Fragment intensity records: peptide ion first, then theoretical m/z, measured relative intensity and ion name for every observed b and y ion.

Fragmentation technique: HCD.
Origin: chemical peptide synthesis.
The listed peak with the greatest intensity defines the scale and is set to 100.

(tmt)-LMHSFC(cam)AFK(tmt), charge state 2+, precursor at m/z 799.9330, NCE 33
{343.2543, 100} <b1>
{376.2757, 69} <y1>
{474.2948, 88} <b2>
{523.3442, 33} <y2>
{563.2892, 10} <y7++>
{594.3813, 28} <y3>
{611.3537, 28} <b3>
{628.8095, 15} <y8++>
{698.3857, 36} <b4>
{754.4119, 46} <y4>
{901.4803, 34} <y5>
{988.5123, 72} <y6>
{1005.4847, 15} <b6>
{1125.5713, 60} <y7>
{1223.5903, 17} <b8>
{1256.6117, 34} <y8>

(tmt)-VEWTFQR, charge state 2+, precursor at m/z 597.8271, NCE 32
{175.1190, 100} <y1>
{303.1775, 8} <y2>
{329.2386, 45} <b1>
{450.2459, 10} <y3>
{458.2812, 65} <b2>
{551.2936, 13} <y4>
{644.3605, 38} <b3>
{737.3729, 61} <y5>
{745.4082, 99} <b4>
{866.4155, 74} <y6>
{892.4766, 59} <b5>
{1020.5352, 49} <b6>

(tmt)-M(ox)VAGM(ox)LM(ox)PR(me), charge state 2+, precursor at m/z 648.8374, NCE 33
{189.1346, 35} <y1>
{286.1874, 48} <y2>
{377.2056, 100} <b1>
{433.2228, 13} <y3>
{476.2740, 45} <b2>
{546.3068, 19} <y4>
{547.3112, 33} <b3>
{604.3326, 17} <b4>
{750.3637, 17} <y6>
{751.3680, 47} <b5>
{821.4008, 26} <y7>
{864.4521, 26} <b6>
{920.4692, 31} <y8>